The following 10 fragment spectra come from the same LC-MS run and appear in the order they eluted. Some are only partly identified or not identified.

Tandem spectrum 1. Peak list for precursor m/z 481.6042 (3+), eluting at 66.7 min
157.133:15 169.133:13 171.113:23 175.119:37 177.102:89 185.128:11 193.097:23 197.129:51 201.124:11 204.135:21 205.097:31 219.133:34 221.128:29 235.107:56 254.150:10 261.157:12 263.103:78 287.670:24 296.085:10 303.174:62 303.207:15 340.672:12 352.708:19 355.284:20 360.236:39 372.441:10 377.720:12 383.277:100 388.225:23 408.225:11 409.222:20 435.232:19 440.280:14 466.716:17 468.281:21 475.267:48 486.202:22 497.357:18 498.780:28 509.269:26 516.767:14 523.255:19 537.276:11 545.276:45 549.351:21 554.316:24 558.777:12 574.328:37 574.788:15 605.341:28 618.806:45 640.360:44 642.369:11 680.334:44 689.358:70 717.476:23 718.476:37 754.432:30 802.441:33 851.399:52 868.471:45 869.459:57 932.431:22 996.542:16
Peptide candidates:
  RIIPC(cam)LDVDKGR at M+1 (very strong)
Theoretical neutral mass: 1440.7871 Da; Intensity explained: 27%; Cleavages seen: 7 of 11; Residues the ladder does not order: R1-I3, P4-C5, K10-G11
Assigned peaks: 175.12 is y1, 360.24 is y3, 475.27 is y4, 574.33 is y5, 287.67 is y5^2, 689.36 is y6, 802.44 is y7, 383.28 is b3, 640.36 is b5, 868.47 is b7, 355.28 is a3, 486.20 is internal PC(cam)LD

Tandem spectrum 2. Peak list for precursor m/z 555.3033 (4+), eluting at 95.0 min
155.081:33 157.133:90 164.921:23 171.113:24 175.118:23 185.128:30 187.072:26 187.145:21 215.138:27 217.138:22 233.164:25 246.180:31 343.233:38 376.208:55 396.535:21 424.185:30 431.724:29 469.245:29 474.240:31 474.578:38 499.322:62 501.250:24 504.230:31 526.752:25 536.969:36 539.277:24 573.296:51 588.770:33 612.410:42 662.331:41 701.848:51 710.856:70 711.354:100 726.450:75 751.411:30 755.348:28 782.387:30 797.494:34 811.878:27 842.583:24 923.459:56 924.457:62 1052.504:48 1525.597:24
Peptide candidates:
  KGLTVLNAPGTIDADYRGEVK at M+1 (strong)
Theoretical neutral mass: 2216.1801 Da; Intensity explained: 46%; Cleavages seen: 9 of 20; Residues the ladder does not order: K1-V5, G10-I12, A14-D15, Y16-E19, V20-K21
Assigned peaks: 246.18 is y2, 751.41 is y6, 376.21 is y6^2, 469.25 is y8^2, 1052.50 is y9, 526.75 is y9^2, 662.33 is y12^2, 710.86 is y13^2, 474.24 is y13^3, 499.32 is b5, 612.41 is b6, 726.45 is b7, 797.49 is b8, 701.85 is y13-H2O^2, 474.58 is y13^3 M+1, 711.35 is y13^2 M+1

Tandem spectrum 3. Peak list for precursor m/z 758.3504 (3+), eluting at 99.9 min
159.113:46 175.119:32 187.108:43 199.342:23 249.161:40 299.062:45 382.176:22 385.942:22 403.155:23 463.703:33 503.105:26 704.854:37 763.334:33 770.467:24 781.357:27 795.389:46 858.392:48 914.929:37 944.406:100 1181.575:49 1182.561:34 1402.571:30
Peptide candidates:
  RSDGTYTYFASDIAYHYNK at M+1 (weak)
Assigned peaks: 795.39 is y6, 1181.58 is y10, 781.36 is b7, 944.41 is b8, 763.33 is b7-H2O, 382.18 is b7-H2O^2, 463.70 is b8-H2O^2

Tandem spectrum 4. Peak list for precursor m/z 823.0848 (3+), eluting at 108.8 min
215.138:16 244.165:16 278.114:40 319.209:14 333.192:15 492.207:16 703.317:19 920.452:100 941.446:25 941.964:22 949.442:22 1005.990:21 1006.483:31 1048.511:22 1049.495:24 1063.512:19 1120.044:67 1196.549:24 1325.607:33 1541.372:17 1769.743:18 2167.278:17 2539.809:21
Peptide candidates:
  VKDIESVEIKEFEPEYQEVR at M+1 (strong)
Theoretical neutral mass: 2465.2326 Da; Intensity explained: 44%; Cleavages seen: 5 of 19; Residues the ladder does not order: V1-K2, D3-I4, E5-K10, E11-F12, P14-R20
Assigned peaks: 920.45 is y7, 1049.50 is y8, 1325.61 is y10, 1005.99 is y16^2, 1120.04 is y18^2, 1006.48 is y16^2 M+1

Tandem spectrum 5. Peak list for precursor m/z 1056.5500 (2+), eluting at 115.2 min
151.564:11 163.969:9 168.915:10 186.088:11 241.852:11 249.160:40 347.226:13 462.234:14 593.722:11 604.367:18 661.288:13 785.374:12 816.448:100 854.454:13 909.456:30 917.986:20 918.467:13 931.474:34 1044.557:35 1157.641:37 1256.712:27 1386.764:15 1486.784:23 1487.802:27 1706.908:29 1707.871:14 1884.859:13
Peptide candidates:
  YIQGYTEVLIDPDKESLK at M+1 (very strong)
Theoretical neutral mass: 2110.0834 Da; Intensity explained: 67%; Cleavages seen: 10 of 17; Residues the ladder does not order: Y1-I2, Q3-G4, T6-E7, P12-D13, K14-E15, S16-K18
Assigned peaks: 347.23 is y3, 604.37 is y5, 816.45 is y7, 931.47 is y8, 1044.56 is y9, 1157.64 is y10, 1256.71 is y11, 1486.78 is y13, 917.99 is y16^2, 462.23 is b4, 909.46 is y16-NH3^2, 249.16 is a2, 186.09 is internal QG

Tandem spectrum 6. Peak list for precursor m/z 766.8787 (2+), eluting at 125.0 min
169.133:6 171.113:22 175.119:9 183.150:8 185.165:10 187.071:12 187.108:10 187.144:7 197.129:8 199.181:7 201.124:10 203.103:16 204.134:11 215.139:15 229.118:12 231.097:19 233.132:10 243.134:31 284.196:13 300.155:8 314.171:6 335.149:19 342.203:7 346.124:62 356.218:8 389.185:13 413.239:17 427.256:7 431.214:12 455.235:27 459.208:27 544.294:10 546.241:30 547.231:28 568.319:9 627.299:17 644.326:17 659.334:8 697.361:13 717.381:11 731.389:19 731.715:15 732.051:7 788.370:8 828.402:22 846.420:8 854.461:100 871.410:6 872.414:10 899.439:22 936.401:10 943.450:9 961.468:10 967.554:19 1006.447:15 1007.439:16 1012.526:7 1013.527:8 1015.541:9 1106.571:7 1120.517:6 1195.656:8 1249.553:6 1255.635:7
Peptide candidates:
  AVLELAM(ox)EIPN(deam)C(cam)R (moderate)
Assigned peaks: 175.12 is y1, 335.15 is y2, 547.23 is y4, 936.40 is y7, 1007.44 is y8, 1120.52 is y9, 1249.55 is y10, 171.11 is b2, 284.20 is b3, 413.24 is b4

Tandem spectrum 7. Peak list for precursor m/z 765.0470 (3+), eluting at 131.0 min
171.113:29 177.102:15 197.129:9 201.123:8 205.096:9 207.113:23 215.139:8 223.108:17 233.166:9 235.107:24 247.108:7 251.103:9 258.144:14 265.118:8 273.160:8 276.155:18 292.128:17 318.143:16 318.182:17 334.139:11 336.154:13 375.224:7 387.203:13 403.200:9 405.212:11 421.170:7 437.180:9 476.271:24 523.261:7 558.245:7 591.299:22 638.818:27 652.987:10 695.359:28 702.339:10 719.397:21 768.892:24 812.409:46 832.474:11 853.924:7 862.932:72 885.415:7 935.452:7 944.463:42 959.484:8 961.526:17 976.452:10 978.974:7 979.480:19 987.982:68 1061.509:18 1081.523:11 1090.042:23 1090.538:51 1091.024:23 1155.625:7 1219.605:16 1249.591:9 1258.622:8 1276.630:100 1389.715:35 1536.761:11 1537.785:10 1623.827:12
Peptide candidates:
  LGFSYTSFLGEEEIKDTVEK at M+1 (very strong)
Theoretical neutral mass: 2291.1209 Da; Intensity explained: 78%; Cleavages seen: 16 of 19; Residues the ladder does not order: L1-G2, E19-K20
Assigned peaks: 276.16 is y2, 375.22 is y3, 476.27 is y4, 591.30 is y5, 719.40 is y6, 832.47 is y7, 961.53 is y8, 1219.61 is y10, 1276.63 is y11, 638.82 is y11^2, 1389.72 is y12, 695.36 is y12^2, 768.89 is y13^2, 1623.83 is y14, 812.41 is y14^2, 862.93 is y15^2, 944.46 is y16^2, 987.98 is y17^2, 1061.51 is y18^2, 171.11 is b2, 318.18 is b3, 405.21 is b4, 258.14 is y2-H2O, 1258.62 is y11-H2O, 853.92 is y15-H2O^2, 935.45 is y16-H2O^2, 978.97 is y17-H2O^2, 1081.52 is y19-NH3^2, 387.20 is b4-H2O, 885.42 is b8-H2O, 177.10 is internal GF-CO, 201.12 is internal TV, 205.10 is internal GF, 207.11 is internal FS-CO, 223.11 is internal SY-CO, 235.11 is internal FS, 247.11 is internal YT-H2O, 251.10 is internal SY, 265.12 is internal YT, 292.13 is internal GFS, 318.14 is internal TSF-H2O, 336.15 is internal TSF, 979.48 is y17-H2O^2 M+1

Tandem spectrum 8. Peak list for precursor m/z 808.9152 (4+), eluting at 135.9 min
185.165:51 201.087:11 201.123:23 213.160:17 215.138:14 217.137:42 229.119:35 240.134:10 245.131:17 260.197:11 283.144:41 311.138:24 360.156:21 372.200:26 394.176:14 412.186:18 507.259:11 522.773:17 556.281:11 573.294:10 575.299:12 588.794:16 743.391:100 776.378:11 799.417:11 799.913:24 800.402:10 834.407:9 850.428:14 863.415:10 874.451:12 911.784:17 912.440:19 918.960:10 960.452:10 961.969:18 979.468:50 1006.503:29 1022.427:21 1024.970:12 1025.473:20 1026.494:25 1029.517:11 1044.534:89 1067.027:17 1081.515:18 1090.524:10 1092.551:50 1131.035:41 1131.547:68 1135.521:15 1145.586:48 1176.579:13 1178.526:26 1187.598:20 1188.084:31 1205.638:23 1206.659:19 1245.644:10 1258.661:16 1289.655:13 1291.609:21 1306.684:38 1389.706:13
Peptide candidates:
  VLGLNPHAGEMGELGREEIEEIIPAVEEAK at M+3 (weak)
  VLGLN(deam)PHAGEMGELGREEIEEIIPAVEEAK at M+2 (very weak)
A deamidated peptide is hard to tell from a heavier isotope of the unmodified one.
Assigned peaks for the first candidate: 575.30 is y5, 743.39 is y7, 372.20 is y7^2, 799.91 is y14^2, 911.78 is y25^3, 1006.50 is y28^3, 213.16 is b2, 1176.58 is b12, 588.79 is b12^2, 1131.04 is b21^2, 201.12 is y2-NH3, 185.17 is a2

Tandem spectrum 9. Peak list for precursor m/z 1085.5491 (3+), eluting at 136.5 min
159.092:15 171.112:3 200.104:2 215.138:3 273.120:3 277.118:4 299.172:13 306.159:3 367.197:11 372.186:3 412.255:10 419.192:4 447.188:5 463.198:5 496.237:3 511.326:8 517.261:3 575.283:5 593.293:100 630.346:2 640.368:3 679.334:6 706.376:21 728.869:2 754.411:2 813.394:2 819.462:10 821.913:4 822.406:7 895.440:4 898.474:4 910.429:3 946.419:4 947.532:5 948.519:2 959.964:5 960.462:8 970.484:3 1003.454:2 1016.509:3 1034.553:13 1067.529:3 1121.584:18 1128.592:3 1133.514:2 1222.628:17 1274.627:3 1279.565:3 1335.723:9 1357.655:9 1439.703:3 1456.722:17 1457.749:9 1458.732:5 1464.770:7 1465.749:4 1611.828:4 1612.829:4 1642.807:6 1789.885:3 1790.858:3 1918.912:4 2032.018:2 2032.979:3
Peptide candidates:
  VAQLVENSEKGSDVWFELTSSQLLPEGYK at M+1 (very strong)
Theoretical neutral mass: 3252.6190 Da; Intensity explained: 84%; Cleavages seen: 21 of 28; Residues the ladder does not order: V1-A2, S8-E9, K10-D13, G27-K29
Assigned peaks: 367.20 is y3, 496.24 is y4, 593.29 is y5, 706.38 is y6, 819.46 is y7, 947.53 is y8, 1034.55 is y9, 1121.58 is y10, 1222.63 is y11, 1335.72 is y12, 1464.77 is y13, 1611.83 is y14, 171.11 is b2, 299.17 is b3, 412.26 is b4, 511.33 is b5, 640.37 is b6, 754.41 is b7, 970.48 is b9, 1357.66 is b13, 679.33 is b13^2, 1456.72 is b14, 728.87 is b14^2, 1642.81 is b15, 821.91 is b15^2, 1789.89 is b16, 895.44 is b16^2, 1918.91 is b17, 959.96 is b17^2, 2032.02 is b18, 1016.51 is b18^2, 1274.63 is b23^2, 575.28 is y5-H2O, 1439.70 is b14-NH3, 813.39 is b15-NH3^2, 200.10 is internal AQ, 215.14 is internal LT, 277.12 is internal FE, 447.19 is internal PEGY, 463.20 is internal WFE, 159.09 is imm. W, 960.46 is b17^2 M+1, 1612.83 is y14 M+1

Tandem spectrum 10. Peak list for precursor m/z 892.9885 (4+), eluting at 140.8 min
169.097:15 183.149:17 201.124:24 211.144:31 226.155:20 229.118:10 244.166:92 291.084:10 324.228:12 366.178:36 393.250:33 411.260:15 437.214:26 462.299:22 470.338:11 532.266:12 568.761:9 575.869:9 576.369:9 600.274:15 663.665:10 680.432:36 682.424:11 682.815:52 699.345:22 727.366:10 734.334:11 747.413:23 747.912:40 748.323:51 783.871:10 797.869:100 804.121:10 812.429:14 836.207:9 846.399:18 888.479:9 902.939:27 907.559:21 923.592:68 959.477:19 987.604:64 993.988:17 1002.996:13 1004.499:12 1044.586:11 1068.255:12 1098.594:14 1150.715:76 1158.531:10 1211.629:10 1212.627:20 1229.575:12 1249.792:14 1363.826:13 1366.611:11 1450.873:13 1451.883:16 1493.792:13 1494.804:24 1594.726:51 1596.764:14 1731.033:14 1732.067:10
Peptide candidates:
  DIHAYVIGGHGDEMVPLISISNVGGIPLKDLLPK at M+1 (strong)
  DIHAYVIGGHGDEMVPLISLSNVGGIPLKDLIPK at M+1 (very weak)
Leucine and isoleucine cannot be told apart here.
Theoretical neutral mass: 3566.9171 Da; Intensity explained: 75%; Cleavages seen: 21 of 33; Residues the ladder does not order: D1-I2, G8-H10, G11-E13, G24-I26, P27-D30, P33-K34
Assigned peaks for the first candidate: 244.17 is y2, 470.34 is y4, 923.59 is y8, 462.30 is y8^2, 1150.72 is y11, 575.87 is y11^2, 1249.79 is y12, 1363.83 is y13, 682.42 is y13^2, 1450.87 is y14, 987.60 is y19^2, 1044.59 is y30^3, 1068.26 is y31^3, 229.12 is b2, 366.18 is b3, 437.21 is b4, 600.27 is b5, 699.35 is b6, 812.43 is b7, 532.27 is b10^2, 682.82 is b13^2, 748.32 is b14^2, 1594.73 is b15, 797.87 is b15^2, 846.40 is b16^2, 902.94 is b17^2, 959.48 is b18^2, 1003.00 is b19^2, 226.16 is y2-H2O, 993.99 is b19-H2O^2, 201.12 is a2, 888.48 is p-NH3^4, 183.15 is internal PL-CO, 211.14 is internal PL, 324.23 is internal PLI, 411.26 is internal PLIS, 680.43 is internal PLKDLL, 576.37 is y11^2 M+1, 1451.88 is y14 M+1

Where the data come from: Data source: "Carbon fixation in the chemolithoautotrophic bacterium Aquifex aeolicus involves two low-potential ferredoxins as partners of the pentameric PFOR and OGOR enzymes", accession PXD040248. The sample was prepared from Aquifex aeolicus. The sample: strain: VF5; material: cells; medium: SME mineral medium with H2/CO2 and thiosulfate; time: late exponential phase; extract: soluble fraction. Protein digestion was performed with trypsin. For these measurements the instrument was Q Exactive and fragmentation was done by HCD.